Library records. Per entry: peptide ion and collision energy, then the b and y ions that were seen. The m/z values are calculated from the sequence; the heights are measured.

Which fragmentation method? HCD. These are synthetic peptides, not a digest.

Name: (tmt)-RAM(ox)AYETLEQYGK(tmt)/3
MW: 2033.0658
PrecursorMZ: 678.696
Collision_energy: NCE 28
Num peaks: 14
298.684 60 y3^2+
376.276 160 y1
433.297 999 y2
484.247 130 b6^2+
534.771 310 b7^2+
591.313 300 b8^2+
596.361 829 y3
655.834 669 b9^2+
719.864 519 b10^2+
724.419 460 y4
801.395 180 b11^2+
853.462 280 y5
1067.593 60 y7
1181.619 40 b8

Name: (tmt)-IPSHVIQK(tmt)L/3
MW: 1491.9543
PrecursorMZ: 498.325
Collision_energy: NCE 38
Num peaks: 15
332.703 999 b4^2+
343.254 310 b1
382.237 220 b5^2+
438.779 30 b6^2+
440.307 40 b2
483.819 10 y6^2+
489.360 300 y2
502.808 20 b7^2+
527.339 759 b3
575.861 10 y8^2+
617.418 420 y3
664.398 270 b4
730.502 450 y4
763.466 30 b5
829.571 80 y5

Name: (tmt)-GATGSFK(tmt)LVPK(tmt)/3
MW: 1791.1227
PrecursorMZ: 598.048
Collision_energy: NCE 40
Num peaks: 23
120.081 20 imm. F
287.192 70 b1
358.229 90 b2
376.276 150 y1
459.276 60 b3
473.328 999 y2
516.298 60 b4
521.873 30 y5^2+
554.332 380 b7^2+
572.397 120 y3
595.407 30 y6^2+
603.330 100 b5
610.874 350 b8^2+
638.923 30 y7^2+
660.408 260 b9^2+
667.434 40 y8^2+
685.481 50 y4
717.958 60 y9^2+
750.398 100 b6
753.476 20 y10^2+
1107.656 40 b7
1220.740 40 b8
1319.809 30 b9

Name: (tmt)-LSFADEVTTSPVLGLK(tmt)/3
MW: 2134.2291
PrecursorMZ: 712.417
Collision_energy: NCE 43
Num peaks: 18
343.254 390 b1
376.276 480 y1
428.297 10 y6^2+
430.286 150 b2
489.360 210 y2
546.381 869 y3
577.355 240 b3
648.392 250 b4
659.465 509 y4
758.534 100 y5
763.419 779 b5
855.586 330 y6
892.461 999 b6
942.619 50 y7
991.530 200 b7
1043.666 20 y8
1092.578 40 b8
1280.657 10 b10

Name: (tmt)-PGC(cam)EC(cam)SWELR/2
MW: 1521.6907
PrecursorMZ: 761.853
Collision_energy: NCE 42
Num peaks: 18
175.119 999 y1
288.203 909 y2
327.223 20 b1
345.682 10 y5^2+
384.244 150 b2
417.246 70 y3
544.275 200 b3
603.325 80 y4
673.318 250 b4
690.357 100 y5
833.348 190 b5
850.388 110 y6
920.380 220 b6
979.430 30 y7
1106.460 70 b7
1139.461 20 y8
1196.482 50 y9
1235.502 50 b8

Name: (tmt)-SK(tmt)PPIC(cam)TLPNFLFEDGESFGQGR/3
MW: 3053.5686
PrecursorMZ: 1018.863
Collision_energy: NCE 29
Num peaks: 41
175.119 30 y1
232.140 40 y2
317.202 30 b1
337.734 60 b2^2+
386.260 20 b3^2+
417.220 70 y4
491.328 170 b5^2+
564.289 30 y5
571.344 280 b6^2+
621.868 769 b7^2+
651.321 110 y6
674.460 190 b2
678.410 999 b8^2+
726.936 30 b9^2+
771.513 10 b3
780.363 20 y7
783.958 210 b10^2+
837.385 400 y8
850.389 130 y15^2+
857.492 230 b11^2+
906.931 20 y16^2+
914.034 140 b12^2+
952.412 190 y9
981.650 60 b5
987.568 50 b13^2+
1052.089 30 b14^2+
1081.454 230 y10
1109.603 60 b15^2+
1141.680 50 b6
1191.065 40 y21^2+
1202.635 20 b17^2+
1228.523 450 y11
1242.728 130 b7
1341.607 230 y12
1355.812 360 b8
1488.675 100 y13
1566.908 10 b10
1602.718 60 y14
1699.771 500 y15
1812.855 20 y16
1913.903 10 y17

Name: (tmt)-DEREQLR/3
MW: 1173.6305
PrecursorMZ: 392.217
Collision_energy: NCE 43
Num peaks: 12
175.119 869 y1
288.203 220 y2
315.674 170 b3^2+
345.197 999 b1
351.206 140 y5^2+
380.195 110 b4^2+
415.728 480 y6^2+
416.262 190 y3
444.225 120 b5^2+
474.240 180 b2
545.304 370 y4
759.383 20 b4

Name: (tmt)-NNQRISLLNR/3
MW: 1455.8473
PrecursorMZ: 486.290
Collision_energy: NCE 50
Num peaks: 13
175.119 999 y1
289.162 140 y2
344.213 589 b1
371.712 250 b4^2+
402.246 200 y3
428.254 70 b5^2+
458.256 460 b2
471.770 130 b6^2+
515.330 140 y4
586.315 240 b3
602.362 470 y5
715.446 160 y6
855.500 40 b5

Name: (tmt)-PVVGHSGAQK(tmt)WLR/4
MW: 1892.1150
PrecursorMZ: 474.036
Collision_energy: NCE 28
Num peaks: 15
175.119 10 y1
360.224 40 b5^2+
403.740 20 b6^2+
426.291 40 b2
432.250 20 b7^2+
437.921 40 y9^3+
456.928 20 y10^3+
474.282 999 y3
525.360 20 b3
544.332 70 y7^2+
573.675 10 b12^3+
582.381 90 b4
587.848 190 y8^2+
656.378 10 y9^2+
684.889 30 y10^2+